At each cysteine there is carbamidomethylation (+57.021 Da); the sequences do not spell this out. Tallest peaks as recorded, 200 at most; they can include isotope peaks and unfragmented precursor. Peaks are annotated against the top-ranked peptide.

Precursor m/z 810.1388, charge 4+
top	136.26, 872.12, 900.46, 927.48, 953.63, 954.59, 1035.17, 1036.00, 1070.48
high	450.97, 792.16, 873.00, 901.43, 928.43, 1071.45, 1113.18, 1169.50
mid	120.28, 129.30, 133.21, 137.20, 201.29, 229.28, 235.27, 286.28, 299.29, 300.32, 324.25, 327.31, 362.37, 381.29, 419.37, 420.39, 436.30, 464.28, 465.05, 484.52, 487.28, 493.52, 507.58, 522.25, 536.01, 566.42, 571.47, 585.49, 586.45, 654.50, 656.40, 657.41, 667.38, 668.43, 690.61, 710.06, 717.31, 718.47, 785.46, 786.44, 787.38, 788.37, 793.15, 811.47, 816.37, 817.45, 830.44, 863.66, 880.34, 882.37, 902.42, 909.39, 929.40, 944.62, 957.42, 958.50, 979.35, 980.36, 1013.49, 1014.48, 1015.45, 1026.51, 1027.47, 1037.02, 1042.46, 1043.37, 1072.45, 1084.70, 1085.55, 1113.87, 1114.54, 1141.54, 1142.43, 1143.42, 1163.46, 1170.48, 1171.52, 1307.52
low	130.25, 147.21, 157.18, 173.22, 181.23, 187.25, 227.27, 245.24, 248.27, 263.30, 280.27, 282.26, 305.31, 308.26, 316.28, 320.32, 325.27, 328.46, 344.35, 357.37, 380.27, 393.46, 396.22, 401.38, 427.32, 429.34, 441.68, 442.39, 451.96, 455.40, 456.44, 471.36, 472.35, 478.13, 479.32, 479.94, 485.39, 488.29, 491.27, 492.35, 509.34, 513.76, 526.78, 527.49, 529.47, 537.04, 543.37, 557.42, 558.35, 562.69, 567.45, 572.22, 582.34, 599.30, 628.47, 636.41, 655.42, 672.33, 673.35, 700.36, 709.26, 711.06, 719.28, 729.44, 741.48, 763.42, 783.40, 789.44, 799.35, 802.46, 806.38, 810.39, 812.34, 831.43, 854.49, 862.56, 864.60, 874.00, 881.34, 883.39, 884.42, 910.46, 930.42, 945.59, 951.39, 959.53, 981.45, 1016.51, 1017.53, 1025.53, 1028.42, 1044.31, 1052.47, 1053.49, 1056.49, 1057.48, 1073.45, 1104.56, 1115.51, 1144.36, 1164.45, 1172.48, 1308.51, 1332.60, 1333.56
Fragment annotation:
147.21: y(1) +K
248.27: y(2) +T
419.37: y(5) +GGG
566.42: y(6) +F
667.38: y(7) +T
830.44: y(8) +Y
927.48: y(9) +P
1169.50: y(11) +EL
1013.49: y(27)^3+
656.40: b(6)
785.46: b(7) +E
900.46: b(8) +D
450.97: b(8)^2+
1056.49: b(10) +VG
1035.17: b(18)^2+
585.49: b(5) or y(11)^2+
136.26: immonium Y
420.39: y(5) isotope
567.45: y(6) isotope
657.41: b(6) isotope
668.43: y(7) isotope
786.44: b(7) isotope
831.43: y(8) isotope
901.43: b(8) isotope
928.43: y(9) isotope
1057.48: b(10) isotope
1170.48: y(11) isotope
Match: ISRVEAEDVGVYYCAN(+0.98)LQELPYTFGGGTK
ID confidence: more likely than not
Other candidates: ISRVEAEDVGVYYCANLQ(+0.98)ELPYTFGGGTK, less likely

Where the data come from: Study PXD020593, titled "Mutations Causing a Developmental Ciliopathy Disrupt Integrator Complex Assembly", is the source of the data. Organisms in this study: Drosophila melanogaster and Homo sapiens. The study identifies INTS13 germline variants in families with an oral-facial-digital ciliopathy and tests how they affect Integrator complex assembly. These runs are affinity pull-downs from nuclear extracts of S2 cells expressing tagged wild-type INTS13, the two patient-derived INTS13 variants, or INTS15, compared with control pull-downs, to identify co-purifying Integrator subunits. Sample details: strain: S2. Proteins were subjected to digestion with trypsin. Run on Orbitrap Fusion. Fragment m/z values are accurate only to about 0.5.